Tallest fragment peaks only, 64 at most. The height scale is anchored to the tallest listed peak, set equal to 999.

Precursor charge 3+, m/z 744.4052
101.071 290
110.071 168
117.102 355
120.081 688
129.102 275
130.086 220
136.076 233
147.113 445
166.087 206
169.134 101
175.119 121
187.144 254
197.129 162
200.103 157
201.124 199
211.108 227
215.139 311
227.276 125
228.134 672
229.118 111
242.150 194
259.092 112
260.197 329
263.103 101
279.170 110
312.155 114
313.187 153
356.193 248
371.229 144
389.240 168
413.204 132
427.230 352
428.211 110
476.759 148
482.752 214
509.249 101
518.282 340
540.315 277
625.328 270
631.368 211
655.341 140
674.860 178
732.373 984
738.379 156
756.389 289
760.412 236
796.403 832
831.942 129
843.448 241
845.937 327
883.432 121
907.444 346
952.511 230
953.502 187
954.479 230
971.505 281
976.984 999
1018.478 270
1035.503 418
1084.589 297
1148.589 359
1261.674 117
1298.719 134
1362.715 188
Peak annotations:
  147.113 y1+
  260.197 y2+
  389.240 y3+
  518.282 y4+
  631.368 y5+
  760.412 y6+
  907.444 y7+
  1035.503 y8+
  1148.589 y9+
  1261.674 y10+
  1362.715 y11+
  228.134 b2+
  356.193 b3+
  427.230 b4+
  540.315 b5+
  655.341 b6+
  756.389 b7+
  129.102 y1-H2O+
  130.086 y1-NH3+
  371.229 y3-H2O+
  843.448 y7-CH4SO+
  971.505 y8-CH4SO+
  1018.478 y8-NH3+
  509.249 y8-H2O++
  1084.589 y9-CH4SO+
  1298.719 y11-CH4SO+
  211.108 b2-NH3+
  738.379 b7-H2O+
  952.511 b9-H2O+
  953.502 b9-NH3+
  313.187 int QAI
  428.211 int QAID
  101.071 Q immonium
Peptide: VQQAIDTITLLQM(ox)EIEELK 0.90
Modifications: oxidation on M13; Theoretical neutral mass: 2230.1767 Da; Precursor error: +7.7 ppm; Intensity explained: 50%; Bond coverage: 17 of 18; Neutral mass: 2230.194 Da

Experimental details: Digestion protease: trypsin. Peptides were fragmented with HCD.